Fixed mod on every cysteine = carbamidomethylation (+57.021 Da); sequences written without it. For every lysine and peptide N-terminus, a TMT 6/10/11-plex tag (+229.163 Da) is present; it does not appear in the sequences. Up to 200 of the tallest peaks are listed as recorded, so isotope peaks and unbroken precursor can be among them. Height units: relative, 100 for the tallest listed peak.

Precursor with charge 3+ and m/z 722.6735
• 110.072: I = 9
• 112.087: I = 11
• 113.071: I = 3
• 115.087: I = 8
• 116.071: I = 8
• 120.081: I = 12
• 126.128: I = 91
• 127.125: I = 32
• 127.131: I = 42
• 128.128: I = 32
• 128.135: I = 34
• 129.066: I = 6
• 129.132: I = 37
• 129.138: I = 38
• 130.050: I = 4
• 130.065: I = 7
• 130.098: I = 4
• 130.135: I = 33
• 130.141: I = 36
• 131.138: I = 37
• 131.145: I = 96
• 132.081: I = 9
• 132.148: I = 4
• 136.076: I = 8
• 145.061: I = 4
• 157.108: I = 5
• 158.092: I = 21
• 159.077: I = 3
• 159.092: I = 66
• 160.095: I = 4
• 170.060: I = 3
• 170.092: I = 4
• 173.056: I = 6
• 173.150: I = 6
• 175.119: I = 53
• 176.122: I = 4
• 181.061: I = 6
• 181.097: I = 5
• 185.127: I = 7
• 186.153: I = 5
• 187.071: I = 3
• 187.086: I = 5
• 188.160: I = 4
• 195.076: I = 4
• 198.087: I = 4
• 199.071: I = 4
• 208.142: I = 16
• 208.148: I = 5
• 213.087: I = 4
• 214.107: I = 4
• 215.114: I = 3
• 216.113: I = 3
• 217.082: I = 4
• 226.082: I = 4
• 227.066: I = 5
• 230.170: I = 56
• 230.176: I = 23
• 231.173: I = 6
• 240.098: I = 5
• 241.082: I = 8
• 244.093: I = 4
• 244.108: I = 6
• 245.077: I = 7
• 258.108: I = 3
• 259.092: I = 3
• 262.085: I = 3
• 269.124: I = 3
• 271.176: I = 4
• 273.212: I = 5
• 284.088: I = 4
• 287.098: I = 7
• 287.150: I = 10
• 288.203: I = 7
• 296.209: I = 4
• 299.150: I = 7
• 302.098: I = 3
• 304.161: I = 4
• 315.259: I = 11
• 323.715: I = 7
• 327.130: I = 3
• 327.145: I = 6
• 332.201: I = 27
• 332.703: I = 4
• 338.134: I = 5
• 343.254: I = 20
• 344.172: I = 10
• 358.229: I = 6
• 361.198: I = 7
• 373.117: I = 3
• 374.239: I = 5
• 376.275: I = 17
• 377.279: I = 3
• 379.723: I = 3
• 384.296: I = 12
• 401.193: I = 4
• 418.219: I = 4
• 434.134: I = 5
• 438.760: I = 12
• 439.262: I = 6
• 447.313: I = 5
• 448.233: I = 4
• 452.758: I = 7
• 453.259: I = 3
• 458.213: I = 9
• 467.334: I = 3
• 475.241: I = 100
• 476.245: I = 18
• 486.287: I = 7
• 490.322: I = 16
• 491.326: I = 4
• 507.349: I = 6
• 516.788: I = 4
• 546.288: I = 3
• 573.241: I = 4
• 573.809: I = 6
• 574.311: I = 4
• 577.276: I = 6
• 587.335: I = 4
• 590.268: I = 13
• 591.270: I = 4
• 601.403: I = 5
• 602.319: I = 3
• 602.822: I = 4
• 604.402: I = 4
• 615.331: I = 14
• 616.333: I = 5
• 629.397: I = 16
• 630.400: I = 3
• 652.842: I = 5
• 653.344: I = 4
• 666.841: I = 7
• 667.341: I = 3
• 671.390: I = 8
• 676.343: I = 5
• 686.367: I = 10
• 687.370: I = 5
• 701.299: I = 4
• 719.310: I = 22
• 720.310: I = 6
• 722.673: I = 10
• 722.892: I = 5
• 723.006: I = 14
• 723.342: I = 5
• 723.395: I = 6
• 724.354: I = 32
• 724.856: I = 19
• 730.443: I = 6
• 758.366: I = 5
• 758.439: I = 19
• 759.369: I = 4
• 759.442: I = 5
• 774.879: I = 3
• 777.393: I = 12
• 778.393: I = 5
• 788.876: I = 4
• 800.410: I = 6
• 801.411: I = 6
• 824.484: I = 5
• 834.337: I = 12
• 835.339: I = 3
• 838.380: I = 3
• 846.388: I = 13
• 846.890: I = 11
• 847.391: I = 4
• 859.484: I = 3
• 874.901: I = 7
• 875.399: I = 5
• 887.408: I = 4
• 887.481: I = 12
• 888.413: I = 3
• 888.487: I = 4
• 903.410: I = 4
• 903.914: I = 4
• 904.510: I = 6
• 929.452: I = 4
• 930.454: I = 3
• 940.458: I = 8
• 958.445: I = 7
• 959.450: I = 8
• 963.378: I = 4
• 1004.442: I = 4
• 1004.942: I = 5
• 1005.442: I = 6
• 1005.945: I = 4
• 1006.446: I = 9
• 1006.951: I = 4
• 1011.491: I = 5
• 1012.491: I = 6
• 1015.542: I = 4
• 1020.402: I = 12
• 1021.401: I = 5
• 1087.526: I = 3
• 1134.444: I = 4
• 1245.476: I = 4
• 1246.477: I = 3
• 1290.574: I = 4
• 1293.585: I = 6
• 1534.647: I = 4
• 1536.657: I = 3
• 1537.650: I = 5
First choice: IFREEQNGEDEDGGWR
How sure: 99%
Elemental formula: C89[13C]4H137N26[15N]O33; Mass error: +0.5 ppm; Bonds covered: 14 of 15; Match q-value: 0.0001; Protein match: GRB10-interacting GYF protein 2 (GIGYF2, Q6Y7W6); Location: 206-221; Species: Homo sapiens; Measured neutral mass: 2164.999 Da
Peak annotations: y1 (175.119) | y2 (361.198) | y3 (418.219) | y4 (475.241) | y5 (590.268) | y6 (719.310) | y7 (834.337) | y8 (963.378) | y9 (1020.402) | y10 (1134.444) | b1 (343.254) | b2 (490.322) | b3++ (323.715) | b5 (904.510) | b5++ (452.758) | b6++ (516.788) | b7++ (573.809) | b8++ (602.319) | b9++ (666.841) | b10++ (724.354) | b11++ (788.876) | b12++ (846.388) | b13++ (874.901) | b14++ (903.410) | y1-H2O (157.108) | y1-NH3 (158.092) | y2-NH3 (344.172) | y3-NH3 (401.193) | y4-NH3 (458.213) | y5-NH3 (573.241) | y6-H2O (701.299) | y11-NH3 (1245.476) | b3-NH3 (629.397) | b4-NH3 (758.439) | b4-NH3++ (379.723) | b5-NH3 (887.481) | b6-NH3 (1015.542) | a1 (315.259) | prec+++ (722.673) | DG-CO internal (145.061) | GE-CO internal (159.077) | DG internal (173.056) | GE internal (187.071) | GW-CO internal (216.113) | ED-CO internal (217.082) | ED-H2O internal (227.066) | EQ-H2O internal (240.098) | EE-H2O internal (241.082) | GW internal (244.108) | ED internal (245.077) | EQ internal (258.108) | EE internal (259.092) | GED-H2O internal (284.088) | GED internal (302.098) | R-NH3 immonium (112.087) | F immonium (120.081) | W immonium (159.092) | cleaved tag (230.170) | tag reporter (126.128) | tag reporter (127.125) | tag reporter (127.131) | tag reporter (128.128) | tag reporter (128.135) | tag reporter (129.132) | tag reporter (129.138) | tag reporter (130.135) | tag reporter (130.141) | tag reporter (131.138) | tag reporter (131.145) | tag reporter 13C (132.148) | W immonium 13C (160.095) | y1 13C (176.122) | cleaved tag 13C (231.173) | b5++ 13C (453.259) | y4 13C (476.245) | b2 13C (491.326) | b7++ 13C (574.311) | y5 13C (591.270) | b8++ 13C (602.822) | b3-NH3 13C (630.400) | b9++ 13C (667.341) | y6 13C (720.310) | prec+++ 13C (723.006) | prec+++ 13C2 (723.342) | b10++ 13C (724.856) | b4-NH3 13C (759.442) | y7 13C (835.339) | b12++ 13C (846.890) | b12++ 13C2 (847.391) | b13++ 13C (875.399) | b5-NH3 13C (888.487) | b14++ 13C (903.914) | y9 13C (1021.401) | y11-NH3 13C (1246.477)

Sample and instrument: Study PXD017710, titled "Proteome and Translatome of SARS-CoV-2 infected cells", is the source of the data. The sample comes from Homo sapiens. Experimental condition: run type: fraction series; material: cells; fraction: 1. Protease: trypsin. Fragment spectra were generated by HCD and measured on Q Exactive HF.